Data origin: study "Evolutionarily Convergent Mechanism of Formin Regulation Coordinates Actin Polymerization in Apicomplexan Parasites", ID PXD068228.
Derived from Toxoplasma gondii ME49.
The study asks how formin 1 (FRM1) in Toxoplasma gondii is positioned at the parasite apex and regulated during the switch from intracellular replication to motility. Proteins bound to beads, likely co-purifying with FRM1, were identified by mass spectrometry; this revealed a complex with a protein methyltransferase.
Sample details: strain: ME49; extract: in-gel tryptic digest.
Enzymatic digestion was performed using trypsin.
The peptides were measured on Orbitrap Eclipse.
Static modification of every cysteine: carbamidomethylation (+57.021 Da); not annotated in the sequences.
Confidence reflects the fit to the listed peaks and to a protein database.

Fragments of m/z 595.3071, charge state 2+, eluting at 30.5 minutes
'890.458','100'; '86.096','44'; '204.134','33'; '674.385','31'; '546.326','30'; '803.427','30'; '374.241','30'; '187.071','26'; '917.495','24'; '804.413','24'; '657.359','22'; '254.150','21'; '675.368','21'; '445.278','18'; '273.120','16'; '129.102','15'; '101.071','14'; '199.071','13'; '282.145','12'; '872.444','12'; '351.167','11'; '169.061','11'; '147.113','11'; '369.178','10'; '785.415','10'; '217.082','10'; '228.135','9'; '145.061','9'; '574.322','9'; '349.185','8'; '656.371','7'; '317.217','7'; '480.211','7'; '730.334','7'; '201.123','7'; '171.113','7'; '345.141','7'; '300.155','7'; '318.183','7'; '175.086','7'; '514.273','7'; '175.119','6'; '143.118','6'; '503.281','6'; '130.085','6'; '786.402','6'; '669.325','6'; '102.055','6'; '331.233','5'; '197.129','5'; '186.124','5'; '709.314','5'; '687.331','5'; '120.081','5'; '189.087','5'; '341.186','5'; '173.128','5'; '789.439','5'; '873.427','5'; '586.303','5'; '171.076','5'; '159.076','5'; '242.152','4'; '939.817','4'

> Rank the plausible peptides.
EGISEQTAGLGK
Reliability: 0.99

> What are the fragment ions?
147.113: y_1
204.134: y_2
317.217: y_3
374.241: y_4
445.278: y_5
546.326: y_6
674.385: y_7
803.427: y_8
890.458: y_9
187.071: b_2
300.155: b_3
129.102: y_1-H2O
130.085: y_1-NH3
186.124: y_2-H2O
656.371: y_7-H2O
657.359: y_7-NH3
785.415: y_8-H2O
786.402: y_8-NH3
872.444: y_9-H2O
873.427: y_9-NH3
169.061: b_2-H2O
282.145: b_3-H2O
369.178: b_4-H2O
102.055: a_1
159.076: a_2
586.303: parent-H2O++
143.118: internal-GI-CO
171.113: internal-GI
173.128: internal-IS-CO
189.087: internal-SE-CO
199.071: internal-SE-H2O
201.123: internal-IS
217.082: internal-SE
228.135: internal-GLG
242.152: internal-AGL
345.141: internal-SEQ
86.096: imm(L/I)
101.071: imm(Q)

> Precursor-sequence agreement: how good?
The calculated value is m/z 595.3066, and the resulting error is +0.9 ppm.